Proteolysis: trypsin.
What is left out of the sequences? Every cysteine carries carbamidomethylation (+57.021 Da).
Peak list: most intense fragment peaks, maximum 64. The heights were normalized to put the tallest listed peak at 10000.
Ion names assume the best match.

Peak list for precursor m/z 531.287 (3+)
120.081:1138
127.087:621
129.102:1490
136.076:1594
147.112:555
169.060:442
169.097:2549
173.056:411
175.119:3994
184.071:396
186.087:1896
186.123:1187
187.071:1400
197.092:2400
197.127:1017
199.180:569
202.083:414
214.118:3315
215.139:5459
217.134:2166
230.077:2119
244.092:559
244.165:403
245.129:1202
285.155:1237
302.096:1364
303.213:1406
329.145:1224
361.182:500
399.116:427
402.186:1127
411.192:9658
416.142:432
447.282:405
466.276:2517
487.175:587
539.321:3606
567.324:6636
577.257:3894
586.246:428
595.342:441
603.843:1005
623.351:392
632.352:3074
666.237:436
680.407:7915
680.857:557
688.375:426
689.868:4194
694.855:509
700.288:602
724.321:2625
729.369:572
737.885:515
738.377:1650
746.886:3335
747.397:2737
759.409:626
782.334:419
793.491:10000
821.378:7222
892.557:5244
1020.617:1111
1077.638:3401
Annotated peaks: {"y(1) +R": 175.119, "y(2) +K": 303.213, "y(3) +Y": 466.276, "y(4) +T": 567.324, "y(5) +L": 680.407, "y(6) +I": 793.491, "y(7) +V": 892.557, "y(8) +Q": 1020.617, "y(9) +G": 1077.638, "y(9)++": 539.321, "y(10)++ +E": 603.843, "y(11)++ +G": 632.352, "y(12)++ +D": 689.868, "y(13)++ +N": 746.886, "b(2) +VN": 214.118, "b(3) +D": 329.145, "b(7)": 700.288, "y(11)-H2O++": 623.351, "y(12)-H2O++": 680.857, "y(13)-H2O++": 737.885, "y(13)-NH3++": 738.377, "b(2)-NH3": 197.092, "b(8)-NH3": 782.334, "a(2)": 186.123, "internal GE-H2O": 169.060, "internal DG": 173.056, "internal GQ": 186.087, "internal GE": 187.071, "internal LT-H2O": 197.127, "internal ND-CO": 202.083, "internal LT": 215.139, "internal ND": 230.077, "internal GEG": 244.092, "internal GQV": 285.155, "internal DGE": 302.096, "internal NDGE": 416.142, "imm Y": 136.076}
Interpretation: VNDGEGQVILTYKR 80%; VNDGEGQVLLTYKR 20%
Leucine and isoleucine cannot be told apart here.